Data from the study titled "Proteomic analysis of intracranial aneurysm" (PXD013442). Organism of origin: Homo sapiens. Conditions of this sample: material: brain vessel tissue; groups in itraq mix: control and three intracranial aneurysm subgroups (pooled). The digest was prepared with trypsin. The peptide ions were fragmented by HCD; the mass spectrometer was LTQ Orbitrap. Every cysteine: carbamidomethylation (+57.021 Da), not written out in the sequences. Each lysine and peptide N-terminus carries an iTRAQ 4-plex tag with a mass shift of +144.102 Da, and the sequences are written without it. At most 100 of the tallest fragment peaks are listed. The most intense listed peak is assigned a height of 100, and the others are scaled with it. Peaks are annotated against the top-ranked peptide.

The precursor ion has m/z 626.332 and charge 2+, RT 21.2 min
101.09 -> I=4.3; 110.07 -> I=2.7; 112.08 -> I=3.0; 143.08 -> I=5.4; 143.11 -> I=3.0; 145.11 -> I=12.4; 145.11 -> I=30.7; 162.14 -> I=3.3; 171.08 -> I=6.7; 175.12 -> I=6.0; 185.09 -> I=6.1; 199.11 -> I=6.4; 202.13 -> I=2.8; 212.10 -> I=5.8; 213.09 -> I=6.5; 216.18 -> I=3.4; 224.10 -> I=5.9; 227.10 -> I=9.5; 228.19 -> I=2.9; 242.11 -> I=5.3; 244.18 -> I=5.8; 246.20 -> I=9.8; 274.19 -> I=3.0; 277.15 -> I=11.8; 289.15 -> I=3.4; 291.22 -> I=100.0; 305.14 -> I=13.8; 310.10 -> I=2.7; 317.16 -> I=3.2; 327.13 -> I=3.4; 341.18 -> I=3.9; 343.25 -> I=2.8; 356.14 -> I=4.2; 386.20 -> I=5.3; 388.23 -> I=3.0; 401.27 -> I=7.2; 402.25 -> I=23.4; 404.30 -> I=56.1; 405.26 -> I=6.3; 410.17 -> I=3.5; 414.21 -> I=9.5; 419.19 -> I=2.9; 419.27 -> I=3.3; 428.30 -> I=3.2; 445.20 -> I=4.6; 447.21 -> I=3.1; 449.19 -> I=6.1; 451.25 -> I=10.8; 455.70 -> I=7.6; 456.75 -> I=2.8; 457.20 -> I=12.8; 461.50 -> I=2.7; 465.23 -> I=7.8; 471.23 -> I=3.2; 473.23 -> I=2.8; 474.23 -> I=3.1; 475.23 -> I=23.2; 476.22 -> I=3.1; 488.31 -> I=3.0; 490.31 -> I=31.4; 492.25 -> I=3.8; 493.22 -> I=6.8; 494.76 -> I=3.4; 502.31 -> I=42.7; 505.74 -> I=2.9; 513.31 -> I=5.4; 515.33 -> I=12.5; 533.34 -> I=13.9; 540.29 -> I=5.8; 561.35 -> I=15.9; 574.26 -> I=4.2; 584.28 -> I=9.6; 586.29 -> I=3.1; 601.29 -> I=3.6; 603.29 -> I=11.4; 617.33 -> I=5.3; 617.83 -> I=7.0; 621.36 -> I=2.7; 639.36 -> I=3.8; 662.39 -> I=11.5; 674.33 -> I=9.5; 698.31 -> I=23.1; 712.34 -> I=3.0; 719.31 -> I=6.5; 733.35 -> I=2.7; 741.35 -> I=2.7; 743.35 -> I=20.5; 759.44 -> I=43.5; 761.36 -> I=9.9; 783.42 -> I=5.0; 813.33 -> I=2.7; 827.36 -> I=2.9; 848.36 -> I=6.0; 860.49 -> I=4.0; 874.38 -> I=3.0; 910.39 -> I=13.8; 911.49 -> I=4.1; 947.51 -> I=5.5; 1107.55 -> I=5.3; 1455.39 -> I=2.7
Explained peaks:
291.22: y1
404.30: y2
759.44: y5
533.34: y3
305.14: b1
457.20: TPEE internal
515.33: y3-H2O
277.15: a1
662.39: y4
465.23: a3
617.83: prec-H2O^2+i
493.22: b3
719.31: b5
848.36: b6
947.51: y7
617.33: prec-H2O^2
356.14: PEE internal
860.49: y6
274.19: y1-NH3
Call: CSTPEEIK - probable
PTMs: only the fixed ones | Intensity explained: 37% | Backbone bonds with an ion: 7 of 7 | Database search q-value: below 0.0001